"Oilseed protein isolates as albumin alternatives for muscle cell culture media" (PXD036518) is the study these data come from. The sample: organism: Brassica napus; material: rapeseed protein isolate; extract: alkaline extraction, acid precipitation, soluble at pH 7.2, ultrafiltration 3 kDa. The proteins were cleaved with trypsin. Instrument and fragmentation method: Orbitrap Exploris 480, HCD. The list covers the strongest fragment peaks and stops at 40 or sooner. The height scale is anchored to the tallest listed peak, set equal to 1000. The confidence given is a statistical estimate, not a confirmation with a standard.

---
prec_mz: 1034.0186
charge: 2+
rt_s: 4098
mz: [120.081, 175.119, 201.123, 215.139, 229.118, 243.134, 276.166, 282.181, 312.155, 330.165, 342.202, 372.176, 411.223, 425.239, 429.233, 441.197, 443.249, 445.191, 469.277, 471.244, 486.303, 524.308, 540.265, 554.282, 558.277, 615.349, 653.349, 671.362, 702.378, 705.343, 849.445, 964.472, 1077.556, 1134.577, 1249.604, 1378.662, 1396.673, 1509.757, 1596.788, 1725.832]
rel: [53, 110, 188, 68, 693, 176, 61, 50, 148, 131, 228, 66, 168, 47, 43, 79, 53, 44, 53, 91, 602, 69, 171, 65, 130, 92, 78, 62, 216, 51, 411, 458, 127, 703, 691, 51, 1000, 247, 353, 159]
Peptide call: VEIESLFDGIDFSEPLTR, probability 50%; VEIESLFDGLDFSEPLTR, probability 50%
Leucine and isoleucine cannot be told apart here.
Measured neutral mass: 2066.023 Da
Marked peaks (top candidate): [(175.119, "y1"), (276.166, "y2"), (486.303, "y4"), (615.349, "y5"), (702.378, "y6"), (849.445, "y7"), (964.472, "y8"), (1077.556, "y9"), (1134.577, "y10"), (1249.604, "y11"), (1396.673, "y12"), (1509.757, "y13"), (1596.788, "y14"), (1725.832, "y15"), (229.118, "b2"), (342.202, "b3"), (471.244, "b4"), (558.277, "b5"), (671.362, "b6"), (469.277, "y4-NH3"), (1378.662, "y12-H2O"), (540.265, "b5-H2O"), (653.349, "b6-H2O"), (201.123, "a2"), (443.249, "a4"), (215.139, "internal LT"), (243.134, "internal EI"), (312.155, "internal IES-H2O"), (330.165, "internal IES"), (372.176, "internal EIE"), (120.081, "Imm-F")]